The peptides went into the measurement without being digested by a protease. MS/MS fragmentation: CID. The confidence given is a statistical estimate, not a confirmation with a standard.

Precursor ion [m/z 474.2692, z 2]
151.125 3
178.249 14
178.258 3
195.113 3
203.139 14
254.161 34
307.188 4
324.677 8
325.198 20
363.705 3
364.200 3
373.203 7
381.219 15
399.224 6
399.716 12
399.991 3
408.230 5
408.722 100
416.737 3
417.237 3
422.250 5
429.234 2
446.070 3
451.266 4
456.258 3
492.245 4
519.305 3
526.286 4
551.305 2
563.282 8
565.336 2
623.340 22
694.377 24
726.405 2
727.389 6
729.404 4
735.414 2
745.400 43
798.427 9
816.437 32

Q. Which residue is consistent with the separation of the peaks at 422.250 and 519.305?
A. Spacing 97.055 -> proline (P), residue mass 97.053.

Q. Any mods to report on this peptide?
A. No, none.

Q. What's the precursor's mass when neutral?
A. 946.524 Da, which is the difference m/z − 1.00728 multiplied by 2.

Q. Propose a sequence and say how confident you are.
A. {"RPAPPPEAL": "firm"}

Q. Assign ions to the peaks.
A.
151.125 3 ?
178.249 14 ?
178.258 3 ?
195.113 3 internal-PP
203.139 14 y2
254.161 34 b2
307.188 4 b3-H2O
324.677 8 ?
325.198 20 b3
363.705 3 ?
364.200 3 b7-H2O++
373.203 7 b7++
381.219 15 ?
399.224 6 ?
399.716 12 b8-H2O++
399.991 3 ?
408.230 5 ?
408.722 100 b8++
416.737 3 ?
417.237 3 ?
422.250 5 b4
429.234 2 y4
446.070 3 ?
451.266 4 ?
456.258 3 ?
492.245 4 internal-PPPEA
519.305 3 b5
526.286 4 y5
551.305 2 ?
563.282 8 ?
565.336 2 ?
623.340 22 y6
694.377 24 y7
726.405 2 ?
727.389 6 b7-H2O
729.404 4 ?
735.414 2 ?
745.400 43 b7
798.427 9 b8-H2O
816.437 32 b8

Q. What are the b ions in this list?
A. b2, b3, b4, b5, b7 and b8.